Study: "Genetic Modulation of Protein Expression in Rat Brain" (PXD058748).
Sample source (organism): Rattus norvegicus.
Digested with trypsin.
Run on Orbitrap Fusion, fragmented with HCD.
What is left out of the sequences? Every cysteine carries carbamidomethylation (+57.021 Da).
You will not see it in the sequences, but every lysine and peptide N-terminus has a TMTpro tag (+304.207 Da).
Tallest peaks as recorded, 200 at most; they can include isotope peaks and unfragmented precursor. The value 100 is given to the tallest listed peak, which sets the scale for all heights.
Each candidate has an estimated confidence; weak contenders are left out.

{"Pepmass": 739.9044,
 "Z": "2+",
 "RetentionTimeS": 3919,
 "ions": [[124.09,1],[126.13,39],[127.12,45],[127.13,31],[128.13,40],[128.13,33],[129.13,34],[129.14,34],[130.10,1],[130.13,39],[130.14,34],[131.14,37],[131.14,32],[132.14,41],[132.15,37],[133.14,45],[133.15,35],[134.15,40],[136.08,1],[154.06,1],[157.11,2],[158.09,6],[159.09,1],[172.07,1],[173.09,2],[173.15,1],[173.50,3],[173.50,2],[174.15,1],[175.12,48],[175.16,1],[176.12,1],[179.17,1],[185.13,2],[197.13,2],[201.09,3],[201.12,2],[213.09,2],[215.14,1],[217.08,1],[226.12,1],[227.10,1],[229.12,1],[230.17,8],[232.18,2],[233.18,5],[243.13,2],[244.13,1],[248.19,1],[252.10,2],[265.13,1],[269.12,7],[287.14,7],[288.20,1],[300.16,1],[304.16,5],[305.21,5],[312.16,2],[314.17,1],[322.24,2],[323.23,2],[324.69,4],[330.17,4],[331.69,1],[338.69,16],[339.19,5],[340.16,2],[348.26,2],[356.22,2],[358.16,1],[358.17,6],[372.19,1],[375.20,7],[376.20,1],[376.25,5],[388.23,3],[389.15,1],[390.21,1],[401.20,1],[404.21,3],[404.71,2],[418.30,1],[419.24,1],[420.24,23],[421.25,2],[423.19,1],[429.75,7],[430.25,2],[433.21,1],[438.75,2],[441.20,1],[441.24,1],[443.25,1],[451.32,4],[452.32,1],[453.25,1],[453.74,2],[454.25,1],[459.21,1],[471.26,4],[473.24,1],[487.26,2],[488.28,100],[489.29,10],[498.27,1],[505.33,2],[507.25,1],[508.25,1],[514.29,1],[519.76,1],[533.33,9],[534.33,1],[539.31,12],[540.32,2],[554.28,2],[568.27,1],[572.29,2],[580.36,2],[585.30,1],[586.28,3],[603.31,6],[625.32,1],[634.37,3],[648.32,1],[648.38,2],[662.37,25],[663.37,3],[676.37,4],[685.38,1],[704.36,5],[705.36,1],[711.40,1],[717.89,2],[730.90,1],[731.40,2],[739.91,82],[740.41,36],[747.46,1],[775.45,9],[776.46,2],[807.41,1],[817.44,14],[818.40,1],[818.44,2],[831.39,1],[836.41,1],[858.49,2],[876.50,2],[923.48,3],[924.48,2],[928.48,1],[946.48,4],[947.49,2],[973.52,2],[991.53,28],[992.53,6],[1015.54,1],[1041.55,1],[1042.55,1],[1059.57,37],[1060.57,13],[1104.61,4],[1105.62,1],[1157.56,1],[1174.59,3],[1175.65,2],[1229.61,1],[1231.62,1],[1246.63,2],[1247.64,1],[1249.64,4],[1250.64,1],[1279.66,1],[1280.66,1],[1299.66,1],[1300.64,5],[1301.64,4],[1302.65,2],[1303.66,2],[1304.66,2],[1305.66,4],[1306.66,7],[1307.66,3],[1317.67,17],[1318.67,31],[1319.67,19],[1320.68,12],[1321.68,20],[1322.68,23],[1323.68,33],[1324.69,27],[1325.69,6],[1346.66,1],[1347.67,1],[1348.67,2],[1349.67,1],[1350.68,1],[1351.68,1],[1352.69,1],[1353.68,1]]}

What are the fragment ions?
126.13 -> reporter; 127.12 -> reporter; 127.13 -> reporter; 128.13 -> reporter; 128.13 -> reporter; 129.13 -> reporter; 129.14 -> reporter; 130.13 -> reporter; 130.14 -> reporter; 131.14 -> reporter; 131.14 -> reporter; 132.14 -> reporter; 132.15 -> reporter; 133.14 -> reporter; 133.15 -> reporter; 134.15 -> reporter; 157.11 -> y1-H2O; 158.09 -> y1-NH3; 173.09 -> int AE-CO; 175.12 -> y1; 176.12 -> y1 iso1; 185.13 -> int LA; 197.13 -> int LT-H2O; 201.09 -> int AE; 201.12 -> int DL-CO; 215.14 -> int LT; 217.08 -> int TD; 229.12 -> int DL; 243.13 -> int LE; 287.14 -> y2-NH3; 300.16 -> int DLA; 304.16 -> y2; 305.21 -> whole tag; 312.16 -> int LTD-H2O; 314.17 -> int LAE; 330.17 -> int LTD; 356.22 -> int LEL; 358.17 -> y3-NH3; 375.20 -> y3; 376.20 -> y3 iso1; 401.20 -> int TDLA; 420.24 -> b1; 421.25 -> b1 iso1; 443.25 -> int LTDL; 459.21 -> int ELTD; 471.26 -> y4-NH3; 488.28 -> y4; 489.29 -> y4 iso1; 505.33 -> a2; 533.33 -> b2; 534.33 -> b2 iso1; 585.30 -> y5-H2O; 586.28 -> y5-NH3; 603.31 -> y5; 634.37 -> a3; 662.37 -> b3; 663.37 -> b3 iso1; 704.36 -> y6; 705.36 -> y6 iso1; 730.90 -> precursor-H2O^2; 731.40 -> precursor-H2O^2 iso1; 739.91 -> precursor^2; 740.41 -> precursor^2 iso1; 747.46 -> a4; 775.45 -> b4; 776.46 -> b4 iso1; 817.44 -> y7; 818.44 -> y7 iso1; 858.49 -> b5-H2O; 876.50 -> b5; 928.48 -> y8-H2O; 946.48 -> y8; 947.49 -> y8 iso1; 973.52 -> b6-H2O; 991.53 -> b6; 992.53 -> b6 iso1; 1041.55 -> y9-H2O; 1042.55 -> y9-NH3; 1059.57 -> y9; 1060.57 -> y9 iso1; 1104.61 -> b7; 1105.62 -> b7 iso1; 1175.65 -> b8

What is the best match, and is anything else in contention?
{"DLELTDLAER": "very strong"}